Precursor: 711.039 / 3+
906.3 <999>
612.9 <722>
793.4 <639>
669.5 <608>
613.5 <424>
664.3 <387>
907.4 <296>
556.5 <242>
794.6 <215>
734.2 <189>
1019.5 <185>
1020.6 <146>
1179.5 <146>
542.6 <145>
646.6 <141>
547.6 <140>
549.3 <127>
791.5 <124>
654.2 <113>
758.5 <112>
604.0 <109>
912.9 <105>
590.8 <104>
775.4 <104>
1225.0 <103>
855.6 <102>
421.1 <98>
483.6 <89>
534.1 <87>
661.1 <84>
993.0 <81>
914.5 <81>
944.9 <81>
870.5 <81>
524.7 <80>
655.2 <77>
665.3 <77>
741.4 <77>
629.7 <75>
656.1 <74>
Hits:
1) LKKLEEEQIILEDQNC[+57.0215]K isolated at M+1 (fairly high)
Modifications: carbamidomethylation on C16; Elemental formula: C91H156N24O32S; Bonds covered: 10 of 16; Protein match: Myosin-9 (MYH9, P35579); Protein positions: 973-989; Species: Homo sapiens; Precursor neutral mass: 2130.095 Da (M+1 peak)
Peak assignments: y7 at 906.3 | b10^2+ at 612.9 | y6 at 793.4 | b11^2+ at 669.5 | y5 at 664.3 | y7 iso1 at 907.4 | b9^2+ at 556.5 | y6 iso1 at 794.6 | b12^2+ at 734.2 | y8 at 1019.5 | y8 iso1 at 1020.6 | y4 at 549.3 | b13^2+ at 791.5 | b10-H2O^2+ at 604.0 | b15^2+ at 912.9 | b14^2+ at 855.6 | y3 at 421.1 | y15^2+ at 944.9 | b7 at 870.5 | y5 iso1 at 665.3 | b6 at 741.4

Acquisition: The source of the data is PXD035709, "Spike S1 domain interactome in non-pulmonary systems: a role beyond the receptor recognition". Source organism: Homo sapiens. Recorded for this sample: strain: HK-2 (kidney); material: cell membrane protein extract; treatment: pre-clearing control (naked protein G beads); extract: protein G bead eluate (5% SDS). Digestion was done with trypsin. Spectra from LTQ, fragmentation method CID. Fragment tolerance: 0.5 m/z.